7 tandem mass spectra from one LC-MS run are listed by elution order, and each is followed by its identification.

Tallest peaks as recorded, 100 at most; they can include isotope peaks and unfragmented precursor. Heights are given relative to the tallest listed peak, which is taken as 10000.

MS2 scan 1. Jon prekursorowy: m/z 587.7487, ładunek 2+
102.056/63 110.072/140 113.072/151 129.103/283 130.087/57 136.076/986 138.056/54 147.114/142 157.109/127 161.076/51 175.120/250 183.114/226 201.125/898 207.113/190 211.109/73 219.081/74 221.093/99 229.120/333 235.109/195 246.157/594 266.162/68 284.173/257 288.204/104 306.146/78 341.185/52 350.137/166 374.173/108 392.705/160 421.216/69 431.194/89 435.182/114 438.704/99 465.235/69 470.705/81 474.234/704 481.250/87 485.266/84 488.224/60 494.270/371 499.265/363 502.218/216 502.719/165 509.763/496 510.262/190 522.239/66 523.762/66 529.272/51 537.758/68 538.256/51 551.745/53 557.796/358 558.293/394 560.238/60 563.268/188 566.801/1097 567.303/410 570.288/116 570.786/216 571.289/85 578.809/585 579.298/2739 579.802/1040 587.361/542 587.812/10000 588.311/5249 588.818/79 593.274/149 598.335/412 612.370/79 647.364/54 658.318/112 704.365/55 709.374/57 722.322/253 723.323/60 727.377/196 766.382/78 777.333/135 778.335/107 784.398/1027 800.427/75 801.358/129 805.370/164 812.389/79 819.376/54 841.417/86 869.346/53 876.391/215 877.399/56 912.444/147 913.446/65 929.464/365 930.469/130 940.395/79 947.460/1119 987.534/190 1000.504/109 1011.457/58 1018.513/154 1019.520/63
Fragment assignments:
mz,ion
102.06,imm E
136.08,imm Y
157.11,y1-H2O
175.12,y1
207.11,a2
235.11,b2
246.16,y2
306.15,b3
435.18,y7^2
438.70,y8-CH4SO^2
470.71,y8^2
522.24,y4
593.27,y5
658.32,y6-CH4SO
722.32,y6
723.32,y6+i
869.35,y7
876.39,y8-CH4SO
877.40,y8-CH4SO+i
940.40,y8
What it could be:
1) YAAM[+15.9949]EAEM[+15.9949]AR: 90%
Theoretical neutral mass: 1173.4794 Da; Neutral mass: 1173.483 Da
Probable second peptide in the scan: EVYGEVSQHK (2+, m/z 588.29): y1 147.11, b2 229.12, y2 284.17, y4 499.27, y5 598.34, y6 727.38, y7 784.40, y8 947.46

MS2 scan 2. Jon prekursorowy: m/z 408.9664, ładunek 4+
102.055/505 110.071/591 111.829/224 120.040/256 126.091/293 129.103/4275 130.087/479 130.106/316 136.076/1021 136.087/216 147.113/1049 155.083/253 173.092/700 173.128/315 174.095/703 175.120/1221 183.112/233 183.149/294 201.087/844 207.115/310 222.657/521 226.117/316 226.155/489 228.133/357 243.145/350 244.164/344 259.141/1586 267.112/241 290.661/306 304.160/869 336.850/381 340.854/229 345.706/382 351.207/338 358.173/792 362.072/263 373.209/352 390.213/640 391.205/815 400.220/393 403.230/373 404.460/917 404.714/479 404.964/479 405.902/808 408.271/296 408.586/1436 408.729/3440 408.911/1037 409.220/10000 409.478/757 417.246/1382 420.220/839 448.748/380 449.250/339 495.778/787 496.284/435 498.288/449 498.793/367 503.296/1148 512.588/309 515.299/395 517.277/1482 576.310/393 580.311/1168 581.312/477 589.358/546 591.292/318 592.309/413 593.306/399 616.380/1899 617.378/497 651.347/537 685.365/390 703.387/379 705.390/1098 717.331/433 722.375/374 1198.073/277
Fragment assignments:
mz,ion
102.06,imm E
110.07,imm H
136.08,imm Y
173.09,b3^2
175.12,y1
290.66,y4^2
304.16,y2
400.22,y3-NH3
404.46,prec-H2O^4
404.71,prec-NH3^4
404.96,prec-NH3^4+i
417.25,y3
517.28,y9-NH3^2
576.31,y10^2
580.31,y4
581.31,y4+i
651.35,y5
722.38,y6
What it could be:
1) SKEHTAEKAAYLER: 99%
Theoretical neutral mass: 1631.8267 Da; Neutral mass: 1631.836 Da

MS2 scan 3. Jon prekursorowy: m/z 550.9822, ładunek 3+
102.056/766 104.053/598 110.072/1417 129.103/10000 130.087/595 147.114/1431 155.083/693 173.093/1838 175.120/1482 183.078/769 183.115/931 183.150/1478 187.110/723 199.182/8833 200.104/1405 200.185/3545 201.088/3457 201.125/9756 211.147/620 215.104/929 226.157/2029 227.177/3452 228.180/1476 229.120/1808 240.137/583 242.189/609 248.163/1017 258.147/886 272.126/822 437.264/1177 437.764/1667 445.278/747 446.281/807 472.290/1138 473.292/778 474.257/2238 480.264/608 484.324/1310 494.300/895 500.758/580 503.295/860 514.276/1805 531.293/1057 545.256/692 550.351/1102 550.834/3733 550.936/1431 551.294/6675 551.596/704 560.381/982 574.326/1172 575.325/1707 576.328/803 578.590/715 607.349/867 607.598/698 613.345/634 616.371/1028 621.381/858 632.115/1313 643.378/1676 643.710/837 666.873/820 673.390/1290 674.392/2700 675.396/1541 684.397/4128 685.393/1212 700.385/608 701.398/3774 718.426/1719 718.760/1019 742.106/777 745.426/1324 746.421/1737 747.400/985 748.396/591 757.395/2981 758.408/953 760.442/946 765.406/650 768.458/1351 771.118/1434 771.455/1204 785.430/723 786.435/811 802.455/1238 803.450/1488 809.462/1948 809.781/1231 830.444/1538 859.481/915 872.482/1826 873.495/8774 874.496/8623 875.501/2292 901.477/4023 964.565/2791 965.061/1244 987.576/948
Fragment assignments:
mz,ion
102.06,imm E
129.10,y1-H2O
130.09,y1-NH3
147.11,y1
229.12,y4-NH3^2
258.15,y2-H2O
474.26,y4
514.28,b5
613.35,b6
684.40,y6
700.39,b7
757.40,b8
What it could be:
1) RTGAQVSGPIPLPTEK: 90%
Theoretical neutral mass: 1649.9101 Da; Neutral mass: 1649.925 Da

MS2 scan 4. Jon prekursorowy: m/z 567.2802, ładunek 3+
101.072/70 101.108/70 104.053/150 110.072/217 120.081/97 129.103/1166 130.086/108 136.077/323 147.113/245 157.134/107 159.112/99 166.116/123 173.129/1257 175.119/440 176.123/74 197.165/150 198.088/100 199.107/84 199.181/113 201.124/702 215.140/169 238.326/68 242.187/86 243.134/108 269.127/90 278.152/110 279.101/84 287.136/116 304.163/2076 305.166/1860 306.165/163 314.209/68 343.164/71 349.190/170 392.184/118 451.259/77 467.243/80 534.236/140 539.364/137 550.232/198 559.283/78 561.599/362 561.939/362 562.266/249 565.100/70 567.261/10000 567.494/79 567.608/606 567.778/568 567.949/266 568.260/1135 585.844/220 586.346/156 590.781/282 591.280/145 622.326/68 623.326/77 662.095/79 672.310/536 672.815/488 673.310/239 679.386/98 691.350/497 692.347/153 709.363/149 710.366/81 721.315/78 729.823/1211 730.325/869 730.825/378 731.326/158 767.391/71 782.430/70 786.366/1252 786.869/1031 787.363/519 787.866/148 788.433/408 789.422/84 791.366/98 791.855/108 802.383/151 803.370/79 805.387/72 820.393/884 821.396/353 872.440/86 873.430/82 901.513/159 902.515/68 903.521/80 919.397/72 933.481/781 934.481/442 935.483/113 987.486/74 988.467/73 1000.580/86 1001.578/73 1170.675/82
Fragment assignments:
mz,ion
101.11,a1
104.05,imm M
136.08,imm Y
166.12,y2^2
175.12,y1
176.12,y1+i
242.19,b2
392.18,LDY internal
534.24,y8^2
561.60,prec-NH3^3
590.78,y9^2
591.28,y9^2+i
672.31,y10^2
672.82,y10^2+i
721.32,y11-NH3^2
729.82,y11^2
730.33,y11^2+i
730.83,y11^2+2i
731.33,y11^2+3i
786.37,y12^2
786.87,y12^2+i
787.36,y12^2+2i
787.87,y12^2+3i
805.39,y6
919.40,y7-NH3
What it could be:
1) KLDYLMMSEEERR: 99%
Theoretical neutral mass: 1698.8069 Da; Neutral mass: 1698.819 Da
Probable second peptide in the scan: SLIENEVAMK (2+, m/z 567.30): y1 147.11, b2 201.12, b3 314.21, y3 349.19, y6 691.35, y7 820.39, y8 933.48, b9 987.49

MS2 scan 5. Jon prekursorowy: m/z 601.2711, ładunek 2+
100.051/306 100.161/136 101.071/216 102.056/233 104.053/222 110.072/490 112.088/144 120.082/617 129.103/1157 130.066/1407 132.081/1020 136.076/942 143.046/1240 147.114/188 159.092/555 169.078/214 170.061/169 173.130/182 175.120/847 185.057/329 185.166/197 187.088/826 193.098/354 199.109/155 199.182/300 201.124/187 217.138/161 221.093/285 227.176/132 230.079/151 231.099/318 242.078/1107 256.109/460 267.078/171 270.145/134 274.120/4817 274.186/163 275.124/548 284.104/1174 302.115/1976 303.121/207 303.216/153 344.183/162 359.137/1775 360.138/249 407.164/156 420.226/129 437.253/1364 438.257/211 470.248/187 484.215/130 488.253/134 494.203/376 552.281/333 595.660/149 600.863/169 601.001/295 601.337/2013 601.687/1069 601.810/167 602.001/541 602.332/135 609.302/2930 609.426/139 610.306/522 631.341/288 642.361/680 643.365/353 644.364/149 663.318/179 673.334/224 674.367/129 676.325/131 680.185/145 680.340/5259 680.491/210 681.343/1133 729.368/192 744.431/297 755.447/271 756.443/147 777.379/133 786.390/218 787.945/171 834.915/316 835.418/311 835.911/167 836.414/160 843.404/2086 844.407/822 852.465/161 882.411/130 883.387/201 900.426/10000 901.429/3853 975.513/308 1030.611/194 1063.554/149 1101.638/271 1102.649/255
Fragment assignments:
mz,ion
112.09,imm R-NH3
136.08,imm Y
159.09,imm W
175.12,y1
193.10,GY-CO internal
221.09,GY internal
274.12,a2
274.19,y2
275.12,a2+i
284.10,b2-H2O
302.12,b2
303.12,b2+i
359.14,b3
360.14,b3+i
420.23,y3-NH3
437.25,y3
438.26,y3+i
552.28,y4
609.30,y5
610.31,y5+i
663.32,y6-NH3
680.34,y6
681.34,y6+i
843.40,y7
844.41,y7+i
882.41,y8-H2O
900.43,y8
901.43,y8+i
What it could be:
1) DWGYAGDYVR: 99%
Theoretical neutral mass: 1200.5200 Da; Neutral mass: 1200.528 Da

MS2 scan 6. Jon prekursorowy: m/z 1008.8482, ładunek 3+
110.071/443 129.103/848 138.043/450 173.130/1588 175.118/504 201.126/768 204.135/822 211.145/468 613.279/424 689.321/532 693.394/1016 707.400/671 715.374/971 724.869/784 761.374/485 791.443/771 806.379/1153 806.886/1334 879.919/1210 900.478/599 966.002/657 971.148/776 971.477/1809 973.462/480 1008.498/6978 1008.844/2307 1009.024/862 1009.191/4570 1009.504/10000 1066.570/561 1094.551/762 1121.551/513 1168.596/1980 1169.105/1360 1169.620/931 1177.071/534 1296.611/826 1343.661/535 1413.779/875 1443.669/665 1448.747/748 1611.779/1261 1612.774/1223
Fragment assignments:
mz,ion
129.10,y1-H2O
173.13,a2
201.13,b2
204.14,y2
707.40,b14^2
715.37,b7
761.37,y7
791.44,b16^2
806.38,y15^2
806.89,y15^2+i
879.92,y16^2
900.48,b9
966.00,b19^2
1094.55,y10
1296.61,y12
1413.78,b14
1443.67,y13
1611.78,y15
1612.77,y15+i
What it could be:
1) SIADKAEGKPGVIFPAFSDYGLEEAVEGK: 90%
Theoretical neutral mass: 3023.5128 Da; Neutral mass: 3023.523 Da

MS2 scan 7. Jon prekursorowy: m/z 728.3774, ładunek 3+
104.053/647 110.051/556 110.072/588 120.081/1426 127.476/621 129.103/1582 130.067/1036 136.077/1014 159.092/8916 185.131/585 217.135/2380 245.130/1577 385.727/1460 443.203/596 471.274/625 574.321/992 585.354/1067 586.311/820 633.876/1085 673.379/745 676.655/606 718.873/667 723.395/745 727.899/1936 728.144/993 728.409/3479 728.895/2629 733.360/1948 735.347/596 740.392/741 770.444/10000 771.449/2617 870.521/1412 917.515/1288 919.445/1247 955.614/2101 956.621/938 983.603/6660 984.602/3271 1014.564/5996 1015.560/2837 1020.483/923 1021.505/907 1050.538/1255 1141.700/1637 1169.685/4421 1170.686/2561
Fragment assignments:
mz,ion
110.07,imm H
120.08,imm F
159.09,imm W
471.27,y4
733.36,y6
919.45,y7
1020.48,y8
1050.54,b9
What it could be:
1) IGENSHLWLLTWFDQAPR: 90%
Theoretical neutral mass: 2182.0960 Da; Neutral mass: 2182.110 Da
Probable second peptide in the scan: VGLFRPISLWPFPVEGLQK (3+, m/z 728.42): y5 574.32, y7 770.44, b8 870.52, y8 917.52, b9 983.60, y9 1014.56, b10 1169.69

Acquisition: organism=Acididesulfobacillus acetoxydans. Sample details: strain: DSM 29876; material: cells; medium: anoxic basal medium with glycerol and yeast extract; time: mid-exponential phase; treatment: nitrate as electron acceptor (20 mM nitrate). enzyme=trypsin. For these measurements the instrument was Orbitrap Exploris 480 and fragmentation was done by HCD.